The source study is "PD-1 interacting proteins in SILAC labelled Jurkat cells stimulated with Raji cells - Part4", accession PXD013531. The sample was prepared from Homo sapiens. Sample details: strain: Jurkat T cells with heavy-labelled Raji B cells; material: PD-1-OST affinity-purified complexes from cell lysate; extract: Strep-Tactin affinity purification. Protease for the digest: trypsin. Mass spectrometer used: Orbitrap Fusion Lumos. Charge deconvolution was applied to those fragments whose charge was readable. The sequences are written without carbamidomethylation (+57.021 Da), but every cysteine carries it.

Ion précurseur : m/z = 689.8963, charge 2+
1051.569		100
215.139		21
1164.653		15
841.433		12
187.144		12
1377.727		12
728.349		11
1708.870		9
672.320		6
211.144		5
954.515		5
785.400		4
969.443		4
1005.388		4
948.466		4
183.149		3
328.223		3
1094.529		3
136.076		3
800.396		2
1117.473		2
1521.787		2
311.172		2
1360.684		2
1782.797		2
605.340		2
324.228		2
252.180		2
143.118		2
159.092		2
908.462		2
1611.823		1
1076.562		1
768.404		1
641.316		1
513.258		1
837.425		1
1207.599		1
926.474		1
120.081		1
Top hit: TIIPLISQCTPK(+8) [high]
Modifications: a heavy SILAC label on K12; Protein match: Malate dehydrogenase, mitochondrial (MDH2, P40926); Position in protein: 204-215; Species: Homo sapiens
Peak assignments:
1051.569		100 y9
215.139		21 b2
1164.653		15 y10
841.433		12 y7
187.144		12 a2
1377.727		12 none
728.349		11 y6
1708.870		9 none
672.320		6 none
211.144		5 IP internal
954.515		5 y8
785.400		4 none
969.443		4 none
1005.388		4 none
948.466		4 none
183.149		3 IP-CO internal
328.223		3 b3
1094.529		3 none
136.076		3 none
800.396		2 none
1117.473		2 none
1521.787		2 none
311.172		2 none
1360.684		2 none
1782.797		2 none
605.340		2 none
324.228		2 IIP internal
252.180		2 y2
143.118		2 none
159.092		2 none
908.462		2 none
1611.823		1 none
1076.562		1 none
768.404		1 none
641.316		1 y5
513.258		1 y4
837.425		1 none
1207.599		1 none
926.474		1 none
120.081		1 none